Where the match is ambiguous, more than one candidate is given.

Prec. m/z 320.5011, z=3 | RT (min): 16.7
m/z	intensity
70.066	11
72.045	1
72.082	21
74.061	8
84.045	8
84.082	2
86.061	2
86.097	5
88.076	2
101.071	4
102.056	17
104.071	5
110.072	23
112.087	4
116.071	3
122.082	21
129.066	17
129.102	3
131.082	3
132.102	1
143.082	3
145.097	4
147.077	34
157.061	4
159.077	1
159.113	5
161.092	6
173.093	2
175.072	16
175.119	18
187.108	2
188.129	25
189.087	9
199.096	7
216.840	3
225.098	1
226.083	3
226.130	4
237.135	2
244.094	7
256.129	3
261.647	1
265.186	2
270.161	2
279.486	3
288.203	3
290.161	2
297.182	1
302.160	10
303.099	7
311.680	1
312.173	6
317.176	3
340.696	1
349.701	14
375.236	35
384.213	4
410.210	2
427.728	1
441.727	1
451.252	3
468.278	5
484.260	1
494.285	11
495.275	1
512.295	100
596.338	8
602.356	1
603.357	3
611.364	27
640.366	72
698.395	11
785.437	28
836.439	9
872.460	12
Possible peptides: {"SSSSVHSIR": "confident, 99%"}
Mods: none | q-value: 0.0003 | Source protein: Protein Jade-3 (JADE3, Q92613) | Position in protein: 569-577 | Neutral mass: 958.481 Da
Annotated peaks:
72.08 immonium V
86.10 immonium L/I
110.07 immonium H
112.09 immonium R-17
147.08 a2
157.06 b2-18
159.11 internal-SV-28
175.07 b2
175.12 y1
187.11 internal-SV
225.10 internal-HS
237.14 internal-VH
244.09 b3-18
288.20 y2
297.18 y5-18^2+
340.70 y6-18^2+
349.70 y6^2+
375.24 y3
384.21 y7-18^2+
427.73 y8-18^2+
494.29 y4-18
512.30 y4
611.36 y5
698.40 y6
872.46 y8

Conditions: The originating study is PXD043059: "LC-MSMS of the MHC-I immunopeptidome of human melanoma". The biological material was derived from Homo sapiens. Sample conditions: extract: MHC class I immunoprecipitated peptides. Protease: none. The spectra were recorded on orbitrap.